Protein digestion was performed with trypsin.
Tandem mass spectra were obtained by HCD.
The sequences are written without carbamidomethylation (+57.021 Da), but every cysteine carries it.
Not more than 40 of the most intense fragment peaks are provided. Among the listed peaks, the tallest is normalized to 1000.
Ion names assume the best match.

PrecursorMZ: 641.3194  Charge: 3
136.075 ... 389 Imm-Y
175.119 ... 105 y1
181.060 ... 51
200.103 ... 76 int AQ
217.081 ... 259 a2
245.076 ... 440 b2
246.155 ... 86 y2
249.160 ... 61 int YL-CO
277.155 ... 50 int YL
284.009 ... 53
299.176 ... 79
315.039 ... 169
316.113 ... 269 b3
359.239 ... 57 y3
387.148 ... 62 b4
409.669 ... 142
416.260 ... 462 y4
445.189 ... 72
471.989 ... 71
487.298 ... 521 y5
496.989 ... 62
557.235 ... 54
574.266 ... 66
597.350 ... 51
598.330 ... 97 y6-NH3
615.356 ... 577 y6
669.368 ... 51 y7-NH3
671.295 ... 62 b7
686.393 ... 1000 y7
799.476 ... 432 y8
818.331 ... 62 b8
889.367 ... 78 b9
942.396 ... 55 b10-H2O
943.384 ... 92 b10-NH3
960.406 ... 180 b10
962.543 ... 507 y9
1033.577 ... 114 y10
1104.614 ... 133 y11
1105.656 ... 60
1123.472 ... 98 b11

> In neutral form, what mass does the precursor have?
Computed: 1920.936 Da. Method: (m/z − 1.00728) × 3.

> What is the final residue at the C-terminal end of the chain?
R, arginine.

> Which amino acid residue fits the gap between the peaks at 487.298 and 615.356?
The spacing of 128.058 matches glutamine (Q), whose residue mass is 128.059.

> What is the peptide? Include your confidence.
DEAANGLM[Oxidation]AAYLAQAGLAR
ID confidence: very high, 99%
Not ruled out: n/a